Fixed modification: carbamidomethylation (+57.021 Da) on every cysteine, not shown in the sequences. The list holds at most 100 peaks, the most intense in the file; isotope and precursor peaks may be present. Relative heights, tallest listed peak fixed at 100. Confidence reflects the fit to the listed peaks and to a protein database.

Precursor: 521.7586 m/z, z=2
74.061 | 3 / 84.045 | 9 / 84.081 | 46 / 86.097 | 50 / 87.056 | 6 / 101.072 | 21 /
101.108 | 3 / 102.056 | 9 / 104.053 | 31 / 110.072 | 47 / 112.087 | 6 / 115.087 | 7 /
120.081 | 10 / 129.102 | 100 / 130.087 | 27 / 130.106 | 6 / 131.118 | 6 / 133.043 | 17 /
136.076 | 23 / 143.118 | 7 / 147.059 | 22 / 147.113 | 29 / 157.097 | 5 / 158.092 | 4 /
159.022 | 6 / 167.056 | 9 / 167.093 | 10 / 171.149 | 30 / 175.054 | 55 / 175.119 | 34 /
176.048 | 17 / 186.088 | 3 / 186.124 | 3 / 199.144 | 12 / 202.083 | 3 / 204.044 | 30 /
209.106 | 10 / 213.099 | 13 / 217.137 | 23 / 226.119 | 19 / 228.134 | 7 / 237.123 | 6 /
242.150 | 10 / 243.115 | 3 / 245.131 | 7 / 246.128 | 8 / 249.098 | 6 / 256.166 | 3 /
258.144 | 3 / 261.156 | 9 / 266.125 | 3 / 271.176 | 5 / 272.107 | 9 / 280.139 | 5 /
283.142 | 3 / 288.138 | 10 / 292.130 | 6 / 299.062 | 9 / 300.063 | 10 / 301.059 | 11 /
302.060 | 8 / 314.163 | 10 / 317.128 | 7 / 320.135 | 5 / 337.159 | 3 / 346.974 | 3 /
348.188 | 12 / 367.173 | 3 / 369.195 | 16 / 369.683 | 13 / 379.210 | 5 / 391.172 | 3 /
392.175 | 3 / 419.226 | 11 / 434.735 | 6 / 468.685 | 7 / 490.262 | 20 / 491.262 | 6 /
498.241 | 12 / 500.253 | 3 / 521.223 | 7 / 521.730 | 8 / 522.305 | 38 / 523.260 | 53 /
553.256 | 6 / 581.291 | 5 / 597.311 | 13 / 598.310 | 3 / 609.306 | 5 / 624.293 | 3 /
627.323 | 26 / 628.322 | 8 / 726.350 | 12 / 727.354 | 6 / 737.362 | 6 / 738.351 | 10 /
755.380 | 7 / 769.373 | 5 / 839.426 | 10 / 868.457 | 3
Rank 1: [+43.0058]-MLQHAASNK (very strong)
Theoretical neutral mass: 1041.5026 Da
Backbone bonds with an ion: 8 of 8
Species: Homo sapiens
Observed mass: 1041.503 Da
Peak identities: 84.045: immonium Q-NH3; 84.081: immonium K-NH3; 86.097: immonium L/I; 87.056: immonium N; 101.072: immonium Q; 101.108: immonium K; 104.053: immonium M; 110.072: immonium H; 129.102: y1-H2O; 130.087: y1-NH3; 130.106: y1-H2O M+1; 147.059: a1; 147.113: y1; 175.054: b1; 237.123: y5-NH3^2; 261.156: y2; 280.139: int(HAA); 288.138: b2; 314.163: y6^2; 337.159: int(QHA); 348.188: y3; 367.173: int(HAAS); 369.683: y7-NH3^2; 379.210: int(LQH); 419.226: y4; 434.735: y8^2; 490.262: y5; 491.262: y5 M+1; 553.256: b4; 609.306: y6-H2O; 624.293: b5; 627.323: y6; 628.322: y6 M+1; 737.362: y7-H2O; 738.351: y7-NH3; 755.380: y7; 868.457: y8

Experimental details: Taxon: Homo sapiens. Sample details: material: lung tissue; clinical group: adjacent non-tumor lung; method: label-free LC-MS/MS, Q Exactive, basic reversed-phase fractionation; fraction: bRPLC fraction 08. Enzymatic digestion was performed using trypsin. Fragmentation was done with HCD.